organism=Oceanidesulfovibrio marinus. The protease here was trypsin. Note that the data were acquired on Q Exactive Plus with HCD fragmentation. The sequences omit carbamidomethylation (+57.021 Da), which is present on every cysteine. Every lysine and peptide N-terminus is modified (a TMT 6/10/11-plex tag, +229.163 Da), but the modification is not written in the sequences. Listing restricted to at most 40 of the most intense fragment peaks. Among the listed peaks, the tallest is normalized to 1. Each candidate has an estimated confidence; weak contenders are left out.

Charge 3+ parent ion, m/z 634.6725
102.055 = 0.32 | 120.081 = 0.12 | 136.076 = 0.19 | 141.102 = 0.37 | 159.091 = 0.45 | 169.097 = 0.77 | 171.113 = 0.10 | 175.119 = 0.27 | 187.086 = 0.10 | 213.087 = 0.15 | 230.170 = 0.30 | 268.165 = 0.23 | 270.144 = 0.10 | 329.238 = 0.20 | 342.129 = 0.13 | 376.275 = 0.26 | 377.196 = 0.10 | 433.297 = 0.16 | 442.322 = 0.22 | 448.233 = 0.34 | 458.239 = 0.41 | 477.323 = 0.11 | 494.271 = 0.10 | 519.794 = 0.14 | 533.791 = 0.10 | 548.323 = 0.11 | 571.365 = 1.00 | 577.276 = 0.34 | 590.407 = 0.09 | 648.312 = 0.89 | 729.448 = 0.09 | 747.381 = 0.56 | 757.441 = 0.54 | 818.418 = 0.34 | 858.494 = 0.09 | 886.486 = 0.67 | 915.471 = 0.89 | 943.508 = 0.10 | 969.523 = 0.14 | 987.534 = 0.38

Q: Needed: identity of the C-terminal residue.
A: It is arginine (R).

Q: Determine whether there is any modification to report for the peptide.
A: No modification to report.

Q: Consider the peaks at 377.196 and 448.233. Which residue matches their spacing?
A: The distance between the peaks is 71.037, which fits the residue mass of alanine (A), 71.037.

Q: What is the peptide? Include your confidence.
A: VLEWETPAVAEAAMR (prob. 99%)

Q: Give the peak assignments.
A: 175.12 y1; 377.20 y3; 448.23 y4; 577.28 y5; 648.31 y6; 747.38 y7; 818.42 y8; 915.47 y9; 458.24 y9++; 329.24 b1; 442.32 b2; 571.37 b3; 757.44 b4; 886.49 b5; 987.53 b6; 969.52 b6-H2O; 729.45 a4; 858.49 a5; 141.10 int(PA-CO); 169.10 int(PA); 171.11 int(AV); 268.17 int(PAV); 270.14 int(TPA); 102.06 imm E; 159.09 imm W; 230.17 intact tag